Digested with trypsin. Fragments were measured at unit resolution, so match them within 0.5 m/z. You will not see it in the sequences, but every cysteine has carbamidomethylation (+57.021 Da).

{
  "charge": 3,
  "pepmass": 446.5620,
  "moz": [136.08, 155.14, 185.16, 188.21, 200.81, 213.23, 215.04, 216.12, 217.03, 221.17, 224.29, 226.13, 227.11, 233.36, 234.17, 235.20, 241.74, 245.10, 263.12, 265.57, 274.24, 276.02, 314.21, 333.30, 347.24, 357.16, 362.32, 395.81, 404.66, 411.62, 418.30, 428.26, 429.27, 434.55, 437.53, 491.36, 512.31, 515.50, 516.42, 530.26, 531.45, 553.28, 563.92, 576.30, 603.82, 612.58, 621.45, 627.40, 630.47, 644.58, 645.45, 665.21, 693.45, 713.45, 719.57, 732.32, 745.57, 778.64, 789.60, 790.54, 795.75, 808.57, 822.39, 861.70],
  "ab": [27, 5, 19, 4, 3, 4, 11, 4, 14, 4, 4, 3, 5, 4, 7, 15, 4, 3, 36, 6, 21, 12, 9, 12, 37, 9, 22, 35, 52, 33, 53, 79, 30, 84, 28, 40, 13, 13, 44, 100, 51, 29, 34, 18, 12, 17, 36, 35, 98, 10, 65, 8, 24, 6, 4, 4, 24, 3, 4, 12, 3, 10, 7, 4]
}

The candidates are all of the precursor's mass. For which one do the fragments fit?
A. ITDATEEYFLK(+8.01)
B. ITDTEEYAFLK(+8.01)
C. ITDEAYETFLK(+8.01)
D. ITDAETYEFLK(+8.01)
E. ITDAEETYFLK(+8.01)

ITDEAYETFLK(+8.01), option C. b and y ions with a match: 4 for A, 4 for B, 10 for C, 6 for D and 6 for E.

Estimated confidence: 99%
Assignments:
- Y immonium, 136.08
- y1, 155.14
- b2, 215.04
- y5-H2O++, 314.21
- b6++, 347.24
- y6++, 404.66
- b7++, 411.62
- b5-H2O, 512.31
- y4, 516.42
- b5, 530.26
- y10-H2O++, 603.82
- y5, 645.45
- b6, 693.45
- y6-H2O, 790.54
- y6, 808.57
- b7, 822.39